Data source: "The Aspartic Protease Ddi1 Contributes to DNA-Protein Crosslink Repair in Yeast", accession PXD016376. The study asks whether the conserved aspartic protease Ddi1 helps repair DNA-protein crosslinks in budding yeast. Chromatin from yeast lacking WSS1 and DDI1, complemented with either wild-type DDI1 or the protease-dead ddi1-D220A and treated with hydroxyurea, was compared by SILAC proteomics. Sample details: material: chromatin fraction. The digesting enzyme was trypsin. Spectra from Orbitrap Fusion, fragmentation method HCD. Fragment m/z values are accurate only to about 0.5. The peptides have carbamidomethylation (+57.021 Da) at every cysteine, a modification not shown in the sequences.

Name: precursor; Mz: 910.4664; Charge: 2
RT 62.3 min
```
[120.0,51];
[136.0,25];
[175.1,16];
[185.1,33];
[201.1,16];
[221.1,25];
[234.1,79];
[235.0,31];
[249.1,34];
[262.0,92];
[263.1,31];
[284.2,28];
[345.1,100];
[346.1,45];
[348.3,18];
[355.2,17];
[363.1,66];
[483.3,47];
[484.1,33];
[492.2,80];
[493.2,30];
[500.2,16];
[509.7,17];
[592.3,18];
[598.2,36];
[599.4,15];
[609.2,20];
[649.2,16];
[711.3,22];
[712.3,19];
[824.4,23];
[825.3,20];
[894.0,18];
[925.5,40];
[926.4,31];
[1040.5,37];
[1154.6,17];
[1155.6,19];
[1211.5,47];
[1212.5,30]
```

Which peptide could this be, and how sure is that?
{"NFTFVGNDTLLDQAVR[Label:13C(6)15N(4)]": "99%"}

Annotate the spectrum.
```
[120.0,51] imm. F;
[136.0,25] unassigned;
[175.1,16] unassigned;
[185.1,33] y1;
[201.1,16] unassigned;
[221.1,25] unassigned;
[234.1,79] a2;
[235.0,31] unassigned;
[249.1,34] unassigned;
[262.0,92] b2;
[263.1,31] unassigned;
[284.2,28] y2;
[345.1,100] b3-H2O;
[346.1,45] unassigned;
[348.3,18] unassigned;
[355.2,17] y3;
[363.1,66] b3;
[483.3,47] y4;
[484.1,33] unassigned;
[492.2,80] b4-H2O;
[493.2,30] b4-H2O iso1;
[500.2,16] unassigned;
[509.7,17] unassigned;
[592.3,18] b5-NH3;
[598.2,36] y5;
[599.4,15] y5 iso1;
[609.2,20] b5;
[649.2,16] b6-NH3;
[711.3,22] y6;
[712.3,19] unassigned;
[824.4,23] y7;
[825.3,20] unassigned;
[894.0,18] unassigned;
[925.5,40] y8;
[926.4,31] unassigned;
[1040.5,37] y9;
[1154.6,17] y10;
[1155.6,19] unassigned;
[1211.5,47] y11;
[1212.5,30] y11 iso1
```

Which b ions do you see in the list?
b2, b3 and b5.

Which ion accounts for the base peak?
Peak m/z 345.1 -> b3-H2O: the first 3 residues (NFT), charge 1+ after loss of water.

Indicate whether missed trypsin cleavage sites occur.
No site was missed.

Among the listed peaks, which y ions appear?
y1, y2, y3, y4, y5, y6, y7, y8, y9, y10 and y11.